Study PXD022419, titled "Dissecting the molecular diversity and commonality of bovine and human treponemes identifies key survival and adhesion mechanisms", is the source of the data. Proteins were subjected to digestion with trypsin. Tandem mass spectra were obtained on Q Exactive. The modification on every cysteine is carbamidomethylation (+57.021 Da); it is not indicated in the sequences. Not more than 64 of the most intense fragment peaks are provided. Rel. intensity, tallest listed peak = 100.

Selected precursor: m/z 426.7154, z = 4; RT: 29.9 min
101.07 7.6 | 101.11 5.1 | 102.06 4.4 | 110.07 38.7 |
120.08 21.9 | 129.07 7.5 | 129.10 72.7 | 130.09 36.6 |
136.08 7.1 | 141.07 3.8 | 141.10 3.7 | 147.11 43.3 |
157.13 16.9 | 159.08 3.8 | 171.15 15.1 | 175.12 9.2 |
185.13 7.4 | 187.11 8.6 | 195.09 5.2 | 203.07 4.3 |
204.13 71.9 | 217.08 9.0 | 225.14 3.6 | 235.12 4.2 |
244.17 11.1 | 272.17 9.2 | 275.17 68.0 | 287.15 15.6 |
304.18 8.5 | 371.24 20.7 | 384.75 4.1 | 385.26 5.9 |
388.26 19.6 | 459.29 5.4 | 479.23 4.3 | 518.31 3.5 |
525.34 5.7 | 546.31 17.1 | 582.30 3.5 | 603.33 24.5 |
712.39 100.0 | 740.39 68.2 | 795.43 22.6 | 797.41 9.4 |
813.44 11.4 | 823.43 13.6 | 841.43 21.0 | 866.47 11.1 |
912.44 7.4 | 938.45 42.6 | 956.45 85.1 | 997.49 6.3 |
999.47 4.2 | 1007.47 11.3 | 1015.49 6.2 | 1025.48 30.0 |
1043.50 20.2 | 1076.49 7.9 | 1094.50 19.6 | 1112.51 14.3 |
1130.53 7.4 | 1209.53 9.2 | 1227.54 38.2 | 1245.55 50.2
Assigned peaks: 147.11 (y_1) | 204.13 (y_2) | 275.17 (y_3) | 388.26 (y_4) | 459.29 (y_5) | 304.18 (b_2) | 546.31 (b_4) | 603.33 (b_5) | 740.39 (b_6) | 841.43 (b_7) | 1043.50 (b_9) | 1130.53 (b_10) | 1245.55 (b_11) | 129.10 (y_1-H2O) | 130.09 (y_1-NH3) | 187.11 (y_2-NH3) | 287.15 (b_2-NH3) | 823.43 (b_7-H2O) | 938.45 (b_8-H2O) | 1025.48 (b_9-H2O) | 1112.51 (b_10-H2O) | 1227.54 (b_11-H2O) | 518.31 (a_4) | 712.39 (a_6) | 813.44 (a_7) | 101.07 (internal AG-CO) | 129.07 (internal AG) | 157.13 (internal AL-CO) | 185.13 (internal AL) | 195.09 (internal GH) | 203.07 (internal DS) | 217.08 (internal TD) | 101.11 (imm K) | 102.06 (imm E) | 110.07 (imm H) | 120.08 (imm F)
Proposed peptide: FRIEGHTDSSDALAGK (99%)
Modified residues: none; Formula: C72H114N22O26; Cleavages seen: 12 of 15; Protein: OmpA-like domain-containing protein (HMPREF9195_01566, A0AA87NPI7); Residues: 158-173